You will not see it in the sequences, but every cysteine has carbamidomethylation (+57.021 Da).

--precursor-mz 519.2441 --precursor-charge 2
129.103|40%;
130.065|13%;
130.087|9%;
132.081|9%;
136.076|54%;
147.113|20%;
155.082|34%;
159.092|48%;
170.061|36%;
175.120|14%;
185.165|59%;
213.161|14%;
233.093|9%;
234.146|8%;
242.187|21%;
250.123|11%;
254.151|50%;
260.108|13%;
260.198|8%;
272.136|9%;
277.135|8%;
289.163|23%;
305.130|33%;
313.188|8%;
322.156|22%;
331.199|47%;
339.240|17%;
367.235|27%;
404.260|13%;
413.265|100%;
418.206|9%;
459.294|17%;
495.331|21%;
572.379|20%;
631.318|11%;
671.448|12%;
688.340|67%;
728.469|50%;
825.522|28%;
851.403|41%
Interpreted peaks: [(136.076, "immonium Y"), (159.092, "immonium W"), (175.120, "y1"), (272.136, "y2-NH3"), (289.163, "y2"), (322.156, "a2"), (418.206, "y3"), (631.318, "y5"), (688.340, "y6"), (851.403, "y7")]
Putative IDs:
* WYGNVENR | confident
PTMs: none
Theoretical neutral mass: 1036.4726 Da
Precursor error: +1.0 ppm
Explained intensity: 28%
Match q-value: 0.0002
Species: Fusobacterium nucleatum
Residues whose order the peaks leave open: N4-V5
Probably co-isolated: LVPGVLKPSK, charge 2, m/z 519.34; its peaks: y1 147.113, b2 213.161, y2 234.146, y3 331.199, b4 367.235, y4 459.294, y5 572.379, y6 671.448, y7 728.469, y8 825.522

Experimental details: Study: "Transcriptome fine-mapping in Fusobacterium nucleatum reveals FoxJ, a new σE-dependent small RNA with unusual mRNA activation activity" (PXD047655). Organism: Fusobacterium nucleatum subsp. nucleatum ATCC 23726. Recorded for this sample: strain: ATCC 23726; material: cells; genome: NZ_CP028109.1. The peptides come from proteins digested with trypsin. Acquisition details: instrument Orbitrap Fusion, fragmentation HCD.